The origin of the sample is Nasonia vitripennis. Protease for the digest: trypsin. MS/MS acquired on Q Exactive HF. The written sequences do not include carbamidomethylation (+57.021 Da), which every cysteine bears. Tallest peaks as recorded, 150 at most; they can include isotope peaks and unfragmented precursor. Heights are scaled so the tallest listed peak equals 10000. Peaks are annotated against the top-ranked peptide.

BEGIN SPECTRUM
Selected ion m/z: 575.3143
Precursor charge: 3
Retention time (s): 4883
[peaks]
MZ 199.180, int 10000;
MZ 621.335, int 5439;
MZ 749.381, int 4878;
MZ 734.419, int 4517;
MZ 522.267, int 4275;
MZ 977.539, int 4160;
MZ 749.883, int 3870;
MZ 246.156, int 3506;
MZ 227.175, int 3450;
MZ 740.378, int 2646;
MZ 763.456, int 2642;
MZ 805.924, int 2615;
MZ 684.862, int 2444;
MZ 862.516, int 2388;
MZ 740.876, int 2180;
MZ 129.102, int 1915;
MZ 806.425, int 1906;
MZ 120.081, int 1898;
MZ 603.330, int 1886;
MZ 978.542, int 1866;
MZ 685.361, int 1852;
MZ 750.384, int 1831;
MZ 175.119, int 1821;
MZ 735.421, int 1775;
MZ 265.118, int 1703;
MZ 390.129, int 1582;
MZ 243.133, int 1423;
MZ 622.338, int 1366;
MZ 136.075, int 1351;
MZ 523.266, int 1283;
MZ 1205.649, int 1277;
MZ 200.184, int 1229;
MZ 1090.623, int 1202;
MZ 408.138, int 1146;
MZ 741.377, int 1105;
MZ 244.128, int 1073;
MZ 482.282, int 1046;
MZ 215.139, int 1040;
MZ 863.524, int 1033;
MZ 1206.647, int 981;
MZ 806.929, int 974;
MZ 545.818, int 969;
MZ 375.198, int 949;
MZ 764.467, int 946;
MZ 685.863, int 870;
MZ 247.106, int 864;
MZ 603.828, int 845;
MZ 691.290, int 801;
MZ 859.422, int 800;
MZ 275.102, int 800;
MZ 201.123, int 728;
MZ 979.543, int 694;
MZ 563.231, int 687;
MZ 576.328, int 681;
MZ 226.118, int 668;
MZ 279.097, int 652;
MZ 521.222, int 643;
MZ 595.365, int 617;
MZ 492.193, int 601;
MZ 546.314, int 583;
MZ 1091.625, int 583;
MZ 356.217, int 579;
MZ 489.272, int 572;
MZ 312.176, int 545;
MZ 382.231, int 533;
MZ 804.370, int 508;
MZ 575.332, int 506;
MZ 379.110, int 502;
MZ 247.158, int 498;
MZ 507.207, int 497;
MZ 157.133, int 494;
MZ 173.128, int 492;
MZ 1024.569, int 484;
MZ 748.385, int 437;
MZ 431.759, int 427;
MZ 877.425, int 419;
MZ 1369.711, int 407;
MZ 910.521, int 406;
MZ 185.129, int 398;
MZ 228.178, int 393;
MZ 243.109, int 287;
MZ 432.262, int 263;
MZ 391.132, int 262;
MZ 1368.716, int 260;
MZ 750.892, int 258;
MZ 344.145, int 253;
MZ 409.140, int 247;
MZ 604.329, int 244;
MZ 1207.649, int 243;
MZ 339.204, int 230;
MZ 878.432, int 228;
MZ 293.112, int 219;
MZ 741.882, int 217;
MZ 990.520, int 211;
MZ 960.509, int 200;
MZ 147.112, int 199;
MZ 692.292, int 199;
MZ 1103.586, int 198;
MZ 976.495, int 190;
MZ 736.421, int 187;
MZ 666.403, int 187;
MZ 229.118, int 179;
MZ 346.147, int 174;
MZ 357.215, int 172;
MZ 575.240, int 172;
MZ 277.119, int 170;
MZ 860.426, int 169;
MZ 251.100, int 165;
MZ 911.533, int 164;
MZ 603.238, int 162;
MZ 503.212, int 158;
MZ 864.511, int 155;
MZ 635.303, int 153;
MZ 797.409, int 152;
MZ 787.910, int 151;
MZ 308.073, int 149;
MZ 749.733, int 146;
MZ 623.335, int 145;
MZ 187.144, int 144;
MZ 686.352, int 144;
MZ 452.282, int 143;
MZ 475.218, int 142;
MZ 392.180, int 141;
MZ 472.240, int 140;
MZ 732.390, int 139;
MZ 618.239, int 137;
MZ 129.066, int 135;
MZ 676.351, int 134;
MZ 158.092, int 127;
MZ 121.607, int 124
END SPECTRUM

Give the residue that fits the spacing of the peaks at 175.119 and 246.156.
Gap: 71.037 | Match: alanine (A) | Residue mass: 71.037

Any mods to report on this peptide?
No.

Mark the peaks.
175.119 [y1+]; 246.156 [y2+]; 375.198 [y3+]; 522.267 [y4+]; 621.335 [y5+]; 734.419 [y6+]; 862.516 [y7+]; 431.759 [y7++]; 977.539 [y8+]; 489.272 [y8++]; 1090.623 [y9+]; 545.818 [y9++]; 1205.649 [y10+]; 603.330 [y10++]; 1368.716 [y11+]; 684.862 [y11++]; 749.381 [y12++]; 805.924 [y13++]; 227.175 [b2+]; 356.217 [b3+]; 990.520 [b8+]; 158.092 [y1-NH3+]; 960.509 [y8-NH3+]; 676.351 [y11-NH3++]; 740.378 [y12-H2O++]; 797.409 [y13-NH3++]; 199.180 [a2+]; 201.123 [internal DI-CO]; 215.139 [internal LE-CO]; 229.118 [internal DI]; 243.133 [internal LE]; 244.128 [internal DK]; 251.100 [internal YD-CO]; 265.118 [internal EY-CO]; 275.102 [internal EY-H2O]; 277.119 [internal FE]; 279.097 [internal YD]; 293.112 [internal EY]; 344.145 [internal DID]; 357.215 [internal IDK]; 390.129 [internal EYD-H2O]; 392.180 [internal YDI]; 408.138 [internal EYD]; 472.240 [internal DIDK]; 507.207 [internal YDID]; 521.222 [internal LEYD]; 120.081 [immonium F]; 136.075 [immonium Y]; 200.184 [a2+ isotope]; 228.178 [b2+ isotope]; 247.158 [y2+ isotope]; 391.132 [internal EYD-H2O isotope]; 409.140 [internal EYD isotope]; 432.262 [y7++ isotope]; 523.266 [y4+ isotope]; 603.828 [y10++ isotope]; 604.329 [y10++ 2nd isotope]; 622.338 [y5+ isotope]; 623.335 [y5+ 2nd isotope]; 685.361 [y11++ isotope]; 685.863 [y11++ 2nd isotope]; 735.421 [y6+ isotope]; 736.421 [y6+ 2nd isotope]; 740.876 [y12-H2O++ isotope]; 741.377 [y12-H2O++ 2nd isotope]; 741.882 [y12-H2O++ 3rd isotope]; 749.883 [y12++ isotope]; 750.384 [y12++ 2nd isotope]; 750.892 [y12++ 3rd isotope]; 806.425 [y13++ isotope]; 806.929 [y13++ 2nd isotope]; 863.524 [y7+ isotope]; 978.542 [y8+ isotope]; 979.543 [y8+ 2nd isotope]; 1091.625 [y9+ isotope]; 1206.647 [y10+ isotope]; 1207.649 [y10+ 2nd isotope]; 1369.711 [y11+ isotope]

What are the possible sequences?
LLEYDIDKLVFEAR
Confidence: near certain, 99%

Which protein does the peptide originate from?
PABS domain-containing protein (A0A7M7IU30), residues 142 to 155 (not unique: other genes encoding it, 3).

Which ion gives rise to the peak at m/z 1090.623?
The ion y9+ gives the peak at m/z 1090.623; it corresponds to the last 9 residues (IDKLVFEAR), charge 1+.

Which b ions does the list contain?
b2, b3 and b8.